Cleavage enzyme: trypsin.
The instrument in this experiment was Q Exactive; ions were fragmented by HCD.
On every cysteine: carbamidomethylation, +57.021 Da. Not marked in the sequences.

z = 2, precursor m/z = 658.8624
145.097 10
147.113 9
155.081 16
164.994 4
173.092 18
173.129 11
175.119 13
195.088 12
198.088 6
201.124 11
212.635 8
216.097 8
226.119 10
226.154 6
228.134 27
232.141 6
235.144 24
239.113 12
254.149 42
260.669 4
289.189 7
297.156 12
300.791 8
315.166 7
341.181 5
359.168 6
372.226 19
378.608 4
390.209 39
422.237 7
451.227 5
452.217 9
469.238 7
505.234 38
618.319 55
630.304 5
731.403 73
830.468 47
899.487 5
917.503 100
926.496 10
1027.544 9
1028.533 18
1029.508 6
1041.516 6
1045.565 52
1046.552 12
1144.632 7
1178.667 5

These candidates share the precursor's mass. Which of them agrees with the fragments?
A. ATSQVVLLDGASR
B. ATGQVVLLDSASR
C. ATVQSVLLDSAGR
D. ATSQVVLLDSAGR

ATVQSVLLDSAGR, listed as C. How many b and y ions match? 8 for A, 3 for B, 11 for C and 9 for D.

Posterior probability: 0.99
Fragment matches: 145.097: a2, 155.081: b2-H2O, 173.092: b2, 173.129: TV-CO internal, 175.119: y1, 198.088: QS-H2O internal, 201.124: TV internal, 216.097: QS internal, 228.134: VQ internal, 232.141: y2, 254.149: b3-H2O, 297.156: VQS-H2O internal, 315.166: VQS internal, 390.209: y4, 469.238: b5-H2O, 505.234: y5, 618.319: y6, 731.403: y7, 830.468: y8, 899.487: y9-H2O, 917.503: y9, 1027.544: y10-H2O, 1028.533: y10-NH3, 1045.565: y10, 1144.632: y11